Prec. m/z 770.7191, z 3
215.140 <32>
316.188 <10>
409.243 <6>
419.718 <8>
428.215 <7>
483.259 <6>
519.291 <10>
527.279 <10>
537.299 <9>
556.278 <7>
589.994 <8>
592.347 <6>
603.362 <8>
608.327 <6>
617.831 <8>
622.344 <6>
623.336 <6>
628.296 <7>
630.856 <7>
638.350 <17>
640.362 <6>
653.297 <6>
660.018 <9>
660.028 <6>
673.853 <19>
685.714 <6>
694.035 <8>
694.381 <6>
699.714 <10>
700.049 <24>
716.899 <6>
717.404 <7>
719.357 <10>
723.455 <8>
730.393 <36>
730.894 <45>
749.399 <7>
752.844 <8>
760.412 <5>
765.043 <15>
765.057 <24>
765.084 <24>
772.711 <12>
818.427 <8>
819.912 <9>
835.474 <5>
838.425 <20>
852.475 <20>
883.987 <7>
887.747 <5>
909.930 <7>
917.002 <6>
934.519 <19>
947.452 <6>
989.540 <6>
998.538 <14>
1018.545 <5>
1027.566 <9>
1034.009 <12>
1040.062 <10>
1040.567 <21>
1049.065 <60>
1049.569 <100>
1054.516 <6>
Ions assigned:
ion	m/z
y5+	592.347
y8+	934.519
y17++	1034.009
b7+	947.452
b10++	653.297
b12++	752.844
parent-NH3+++	765.043
Likeliest peptide: KDPEYWKDENAQTIINAFK
Conf.: 0.90
Also possible: none
Elemental formula: C105H156N26O33; Calculated mass: 2309.1328 Da; Matched intensity: 9%; Bond coverage: 6 of 18; Observed mass: 2309.135 Da

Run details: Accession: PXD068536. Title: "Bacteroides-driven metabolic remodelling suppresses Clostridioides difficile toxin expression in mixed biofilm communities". Species: Phocaeicola dorei CL02T00C15. Recorded for this sample: strain: CL02T00C15; medium: SAB+ broth. The protease used was trypsin. Analysis was carried out on timsTOF Pro.